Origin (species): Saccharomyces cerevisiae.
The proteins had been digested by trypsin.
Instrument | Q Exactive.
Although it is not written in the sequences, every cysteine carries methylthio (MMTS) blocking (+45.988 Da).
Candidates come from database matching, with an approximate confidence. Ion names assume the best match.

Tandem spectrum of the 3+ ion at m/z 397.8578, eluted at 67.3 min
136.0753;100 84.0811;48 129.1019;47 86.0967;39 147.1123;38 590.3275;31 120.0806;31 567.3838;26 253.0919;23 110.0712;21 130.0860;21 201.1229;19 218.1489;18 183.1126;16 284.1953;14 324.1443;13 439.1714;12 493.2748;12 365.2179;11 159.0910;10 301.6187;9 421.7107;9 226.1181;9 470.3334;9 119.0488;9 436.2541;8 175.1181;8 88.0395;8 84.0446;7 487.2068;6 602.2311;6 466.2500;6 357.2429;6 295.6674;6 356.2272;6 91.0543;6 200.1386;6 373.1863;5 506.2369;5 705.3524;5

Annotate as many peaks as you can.
y1 +K = 147.1123, y2 +A = 218.1489, y3 +F = 365.2179, y3(2+) = 183.1126, y4 +A = 436.2541, y5 +G = 493.2748, y6 +P = 590.3275, y6(2+) = 295.6674, y7 +D = 705.3524, y8(2+) +H = 421.7107, b3 +YWH = 487.2068, b4 +D = 602.2311, b4(2+) = 301.6187, y1-H2O = 129.1019, y1-NH3 = 130.0860, y2-H2O = 200.1386, y2-NH3 = 201.1229, y9-NH3(2+) = 506.2369, PGA internal = 226.1181, HD internal = 253.0919, WH internal = 324.1443, PGAF internal = 373.1863, WHD internal = 439.1714, imm(K-NH3) = 84.0811, imm(D) = 88.0395, imm(H) = 110.0712, imm(F) = 120.0806, imm(Y) = 136.0753, imm(W) = 159.0910

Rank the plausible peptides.
1. YWHDPGAFAK [near certain, 99%]

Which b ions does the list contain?
b3 and b4.